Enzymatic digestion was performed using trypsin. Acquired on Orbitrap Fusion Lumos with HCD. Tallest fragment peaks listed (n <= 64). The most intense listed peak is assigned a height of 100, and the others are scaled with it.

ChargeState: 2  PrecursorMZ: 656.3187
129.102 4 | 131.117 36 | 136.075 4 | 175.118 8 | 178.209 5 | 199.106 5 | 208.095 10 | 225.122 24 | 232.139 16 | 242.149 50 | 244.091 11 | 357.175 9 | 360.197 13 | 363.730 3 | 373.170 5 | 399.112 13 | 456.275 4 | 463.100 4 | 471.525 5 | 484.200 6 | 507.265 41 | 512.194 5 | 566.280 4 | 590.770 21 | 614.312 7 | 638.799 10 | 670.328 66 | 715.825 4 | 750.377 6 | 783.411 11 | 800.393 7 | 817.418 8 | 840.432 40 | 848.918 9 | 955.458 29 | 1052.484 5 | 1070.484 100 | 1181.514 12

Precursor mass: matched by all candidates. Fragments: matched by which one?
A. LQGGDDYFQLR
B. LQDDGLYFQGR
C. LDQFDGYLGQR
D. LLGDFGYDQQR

Candidate B, LQDDGLYFQGR.

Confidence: firm, 99%
Peak annotations: y1 at 175.118, y2 at 232.139, y3 at 360.197, y4 at 507.265, y5 at 670.328, y6 at 783.411, y7 at 840.432, y8 at 955.458, y9 at 1070.484, b2 at 242.149, b3 at 357.175, y9-H2O at 1052.484, y10-NH3 at 1181.514, y10-H2O++ at 590.770, b2-NH3 at 225.122, b5-NH3 at 512.194, int QD at 244.091, Y immonium at 136.075